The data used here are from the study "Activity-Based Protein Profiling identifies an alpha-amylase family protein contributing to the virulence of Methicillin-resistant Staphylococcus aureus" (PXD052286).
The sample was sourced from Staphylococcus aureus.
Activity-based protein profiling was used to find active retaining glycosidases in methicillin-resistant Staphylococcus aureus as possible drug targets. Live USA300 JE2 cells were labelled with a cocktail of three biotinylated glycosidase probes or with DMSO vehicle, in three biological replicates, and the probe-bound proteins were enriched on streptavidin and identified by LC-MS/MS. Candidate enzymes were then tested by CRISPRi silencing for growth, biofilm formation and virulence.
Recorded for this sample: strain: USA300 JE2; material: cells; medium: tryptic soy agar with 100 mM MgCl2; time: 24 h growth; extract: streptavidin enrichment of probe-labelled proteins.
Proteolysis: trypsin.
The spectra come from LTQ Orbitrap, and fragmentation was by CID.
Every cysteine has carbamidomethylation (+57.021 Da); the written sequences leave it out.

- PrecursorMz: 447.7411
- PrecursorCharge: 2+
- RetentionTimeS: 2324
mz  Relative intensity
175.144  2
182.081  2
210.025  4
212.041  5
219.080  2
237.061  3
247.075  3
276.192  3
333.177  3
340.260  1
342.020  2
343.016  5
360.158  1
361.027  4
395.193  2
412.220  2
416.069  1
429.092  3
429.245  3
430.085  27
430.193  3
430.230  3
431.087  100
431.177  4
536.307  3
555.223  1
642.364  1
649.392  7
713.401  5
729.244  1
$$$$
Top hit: IIIGGGMAY
Reliability: 0.55
Neutral mass: 893.468 Da
Matched peaks: y1 182.081, b3 340.260, y6 555.223, b7 642.364, b8 713.401